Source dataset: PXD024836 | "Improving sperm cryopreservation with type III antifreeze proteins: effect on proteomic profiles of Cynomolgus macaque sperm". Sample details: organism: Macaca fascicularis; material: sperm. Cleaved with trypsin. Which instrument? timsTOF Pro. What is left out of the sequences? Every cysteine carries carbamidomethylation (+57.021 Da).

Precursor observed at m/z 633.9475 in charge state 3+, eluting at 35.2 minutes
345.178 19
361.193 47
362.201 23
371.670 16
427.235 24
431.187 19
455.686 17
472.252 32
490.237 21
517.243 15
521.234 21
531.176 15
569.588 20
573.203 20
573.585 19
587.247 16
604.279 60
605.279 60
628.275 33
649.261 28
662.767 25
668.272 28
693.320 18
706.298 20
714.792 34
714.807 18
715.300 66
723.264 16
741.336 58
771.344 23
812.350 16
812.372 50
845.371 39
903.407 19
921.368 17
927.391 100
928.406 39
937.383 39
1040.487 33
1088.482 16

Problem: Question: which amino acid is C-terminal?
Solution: R, arginine.

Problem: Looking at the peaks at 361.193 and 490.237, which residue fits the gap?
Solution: The spacing comes out at 129.044. That corresponds to glutamate (E), residue mass 129.043.

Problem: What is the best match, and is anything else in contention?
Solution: PNFINNCLDAHNEWR [99%]

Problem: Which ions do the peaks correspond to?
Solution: {"y2": 361.193, "y7-NH3 2+": 455.686, "b4": 472.252, "y3": 490.237, "y4-NH3": 587.247, "y4": 604.279, "parent-NH3 3+": 628.275, "y10-NH3 2+": 649.261, "y11 2+": 714.807, "y5": 741.336, "y12 2+": 771.344, "y6": 812.372, "y7": 927.391, "y8": 1040.487, "b9": 1088.482}

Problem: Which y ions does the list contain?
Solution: y2, y3, y4, y5, y6, y7, y8, y11 and y12.